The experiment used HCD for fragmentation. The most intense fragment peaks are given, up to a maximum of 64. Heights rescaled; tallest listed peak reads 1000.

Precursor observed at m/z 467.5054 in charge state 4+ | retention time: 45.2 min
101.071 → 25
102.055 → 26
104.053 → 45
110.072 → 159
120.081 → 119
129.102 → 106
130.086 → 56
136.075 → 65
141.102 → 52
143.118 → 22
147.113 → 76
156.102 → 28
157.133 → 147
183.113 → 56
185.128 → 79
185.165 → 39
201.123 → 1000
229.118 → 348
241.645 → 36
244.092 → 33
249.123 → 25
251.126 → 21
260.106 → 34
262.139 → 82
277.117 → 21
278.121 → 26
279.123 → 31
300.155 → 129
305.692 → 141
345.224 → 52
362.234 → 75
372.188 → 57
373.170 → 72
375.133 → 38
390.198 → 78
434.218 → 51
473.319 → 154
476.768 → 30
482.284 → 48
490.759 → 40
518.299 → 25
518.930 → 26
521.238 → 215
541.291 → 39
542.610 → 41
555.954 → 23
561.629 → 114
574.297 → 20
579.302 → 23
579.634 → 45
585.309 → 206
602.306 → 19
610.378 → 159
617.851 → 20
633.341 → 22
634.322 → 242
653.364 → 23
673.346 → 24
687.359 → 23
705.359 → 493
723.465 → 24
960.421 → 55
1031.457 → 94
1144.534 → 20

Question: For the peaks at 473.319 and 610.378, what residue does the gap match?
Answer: Measured gap 137.059 versus residue mass 137.059: a match to histidine (H).

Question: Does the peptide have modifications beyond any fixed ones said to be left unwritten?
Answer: None to report.

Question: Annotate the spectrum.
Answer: 147.113 = y1 +K; 473.319 = y4 +GLR; 610.378 = y5 +H; 305.692 = y5^2+; 723.465 = y6 +I; 362.234 = y6^2+; 476.768 = y8^2+ +ND; 541.291 = y9^2+ +E; 561.629 = y14^3+; 585.309 = y15^3+ +A; 185.128 = b2 +LA; 687.359 = b6; 1144.534 = b10; 574.297 = b15^3+; 129.102 = y1-18; 130.086 = y1-17; 157.133 = a2; 101.071 = Imm-Q; 102.055 = Imm-E; 104.053 = Imm-M; 110.072 = Imm-H

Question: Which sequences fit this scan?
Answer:
1. LAMRQSVENDIHGLRK (very high, 99%)